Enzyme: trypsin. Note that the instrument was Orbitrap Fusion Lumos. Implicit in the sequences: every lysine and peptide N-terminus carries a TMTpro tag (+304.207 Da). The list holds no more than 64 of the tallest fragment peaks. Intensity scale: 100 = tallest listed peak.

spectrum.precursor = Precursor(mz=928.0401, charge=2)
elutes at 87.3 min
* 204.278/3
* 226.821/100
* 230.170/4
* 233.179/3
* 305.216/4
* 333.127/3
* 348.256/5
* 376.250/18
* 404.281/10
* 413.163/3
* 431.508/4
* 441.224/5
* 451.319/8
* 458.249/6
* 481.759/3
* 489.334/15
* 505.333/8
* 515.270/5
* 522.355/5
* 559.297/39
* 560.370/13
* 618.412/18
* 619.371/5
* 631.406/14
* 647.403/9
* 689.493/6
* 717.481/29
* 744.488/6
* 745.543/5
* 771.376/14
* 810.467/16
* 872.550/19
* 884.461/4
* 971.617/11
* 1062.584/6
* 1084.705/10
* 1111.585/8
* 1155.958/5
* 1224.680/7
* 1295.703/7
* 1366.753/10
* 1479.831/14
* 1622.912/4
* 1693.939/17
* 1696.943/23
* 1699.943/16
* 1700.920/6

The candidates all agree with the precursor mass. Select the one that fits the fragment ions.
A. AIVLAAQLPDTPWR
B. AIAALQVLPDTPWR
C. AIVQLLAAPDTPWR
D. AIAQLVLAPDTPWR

The answer is B, AIAALQVLPDTPWR.

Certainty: near certain
Peak identities: 305.216 is tag ion | 348.256 is a1 | 376.250 is b1 | 441.224 is y3-NH3 | 458.249 is y3 | 489.334 is b2 | 559.297 is y4 | 560.370 is b3 | 631.406 is b4 | 744.488 is b5 | 771.376 is y6 | 872.550 is b6 | 884.461 is y7 | 971.617 is b7 | 1084.705 is b8 | 1111.585 is y9 | 1224.680 is y10 | 1295.703 is y11 | 1366.753 is y12 | 1479.831 is y13